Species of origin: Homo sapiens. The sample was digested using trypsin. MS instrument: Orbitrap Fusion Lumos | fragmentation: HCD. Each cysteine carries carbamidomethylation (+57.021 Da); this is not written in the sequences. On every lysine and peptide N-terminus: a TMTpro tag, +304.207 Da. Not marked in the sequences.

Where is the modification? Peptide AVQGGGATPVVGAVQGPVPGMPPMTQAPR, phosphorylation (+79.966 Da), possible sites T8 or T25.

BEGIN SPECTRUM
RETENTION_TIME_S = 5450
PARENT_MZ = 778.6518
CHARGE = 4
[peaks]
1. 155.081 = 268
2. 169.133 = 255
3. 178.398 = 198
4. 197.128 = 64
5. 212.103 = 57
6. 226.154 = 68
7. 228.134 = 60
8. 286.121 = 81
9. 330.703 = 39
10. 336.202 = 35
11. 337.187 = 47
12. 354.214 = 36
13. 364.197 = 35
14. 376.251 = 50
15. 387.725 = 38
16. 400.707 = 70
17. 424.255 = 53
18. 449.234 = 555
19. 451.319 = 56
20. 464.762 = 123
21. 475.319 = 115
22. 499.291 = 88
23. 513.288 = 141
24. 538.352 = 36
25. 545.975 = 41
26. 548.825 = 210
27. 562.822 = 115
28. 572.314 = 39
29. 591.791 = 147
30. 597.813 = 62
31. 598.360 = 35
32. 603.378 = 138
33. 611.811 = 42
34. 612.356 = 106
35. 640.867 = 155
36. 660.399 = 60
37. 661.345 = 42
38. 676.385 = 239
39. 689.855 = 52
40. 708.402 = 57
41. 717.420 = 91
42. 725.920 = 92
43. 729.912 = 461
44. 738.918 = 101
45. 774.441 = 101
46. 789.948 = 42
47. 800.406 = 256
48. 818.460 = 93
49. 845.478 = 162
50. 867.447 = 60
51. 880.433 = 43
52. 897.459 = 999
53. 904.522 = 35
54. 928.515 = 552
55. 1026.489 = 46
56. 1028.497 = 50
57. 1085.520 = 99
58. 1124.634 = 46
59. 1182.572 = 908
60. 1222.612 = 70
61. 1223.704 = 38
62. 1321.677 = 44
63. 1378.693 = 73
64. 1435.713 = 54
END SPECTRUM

Checked against y8^2 at 449.234, y8 at 897.459 and y11 at 1182.572: T8 fits, no fit for T25. The residue carrying it is T8: AVQGGGAT(+79.97)PVVGAVQGPVPGMPPMTQAPR.

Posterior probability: 0.99
Fragment assignments:
155.081 internal GP
169.133 internal PV-CO
197.128 internal PV
228.134 internal VQ
286.121 internal PGM
376.251 b1
400.707 y7^2
424.255 internal PVVGA
449.234 y8^2
475.319 b2
572.314 y5
591.791 y11^2
603.378 b3
660.399 b4
689.855 y13^2
717.420 b5
774.441 b6
800.406 y7
845.478 b7
867.447 y17^2
880.433 y8-NH3
897.459 y8
928.515 b8-H3PO4
1026.489 b8
1028.497 y9
1085.520 y10
1124.634 b10-H3PO4
1182.572 y11
1222.612 b10
1223.704 b11-H3PO4
1321.677 b11
1378.693 b12
1435.713 y14